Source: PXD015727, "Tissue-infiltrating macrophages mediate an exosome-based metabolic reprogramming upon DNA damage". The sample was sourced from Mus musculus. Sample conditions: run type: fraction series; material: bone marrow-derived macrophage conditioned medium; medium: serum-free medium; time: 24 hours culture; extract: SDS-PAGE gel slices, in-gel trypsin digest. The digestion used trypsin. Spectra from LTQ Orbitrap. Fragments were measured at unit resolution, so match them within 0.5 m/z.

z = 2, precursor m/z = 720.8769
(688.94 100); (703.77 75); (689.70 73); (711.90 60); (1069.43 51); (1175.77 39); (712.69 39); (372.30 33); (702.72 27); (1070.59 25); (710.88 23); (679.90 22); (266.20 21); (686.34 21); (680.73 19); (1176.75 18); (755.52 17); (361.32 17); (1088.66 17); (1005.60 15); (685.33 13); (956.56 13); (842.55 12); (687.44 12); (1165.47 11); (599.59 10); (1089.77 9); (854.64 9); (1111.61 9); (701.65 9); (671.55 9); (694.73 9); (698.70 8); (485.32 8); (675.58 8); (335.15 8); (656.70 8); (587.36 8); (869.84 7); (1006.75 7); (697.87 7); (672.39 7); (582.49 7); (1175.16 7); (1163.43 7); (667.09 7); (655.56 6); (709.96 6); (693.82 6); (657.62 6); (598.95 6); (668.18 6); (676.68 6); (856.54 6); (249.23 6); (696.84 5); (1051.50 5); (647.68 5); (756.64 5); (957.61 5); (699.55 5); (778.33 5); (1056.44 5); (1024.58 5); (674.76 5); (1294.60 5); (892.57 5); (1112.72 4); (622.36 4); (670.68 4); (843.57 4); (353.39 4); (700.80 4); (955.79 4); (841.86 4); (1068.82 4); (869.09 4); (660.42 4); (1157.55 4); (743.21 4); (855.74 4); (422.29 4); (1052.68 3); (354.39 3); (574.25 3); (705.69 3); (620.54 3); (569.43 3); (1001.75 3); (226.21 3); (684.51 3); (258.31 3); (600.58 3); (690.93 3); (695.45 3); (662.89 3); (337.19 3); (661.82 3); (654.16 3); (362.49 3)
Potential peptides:
1) AH(cam)SSM(ox)VGVNLPQK (confidence 60%)
2) (cam)-AHSSM(ox)VGVNLPQK (confidence 15%)
Neutral mass: 1439.739 Da
Assigned peaks (first sequence):
| m/z | ion |
|---|---|
| 372.30 | y3 |
| 485.32 | y4 |
| 599.59 | y5 |
| 755.52 | y7 |
| 854.64 | y8 |
| 1088.66 | y10 |
| 1175.77 | y11 |
| 685.33 | y12++ |
| 266.20 | b2 |
| 587.36 | b5 |
| 686.34 | b6 |
| 842.55 | b8 |
| 956.56 | b9 |
| 1069.43 | b10 |
| 1294.60 | b12 |
| 258.31 | y2-NH3 |
| 582.49 | y5-NH3 |
| 335.15 | b3-H2O |
| 422.29 | b4-H2O |
| 1051.50 | b10-H2O |
| 711.90 | precursor-H2O++ |
| 600.58 | y5 isotope |
| 687.44 | b6 isotope |
| 756.64 | y7 isotope |
| 843.57 | b8 isotope |
| 855.74 | y8 isotope |
| 957.61 | b9 isotope |
| 1089.77 | y10 isotope |
| 1176.75 | y11 isotope |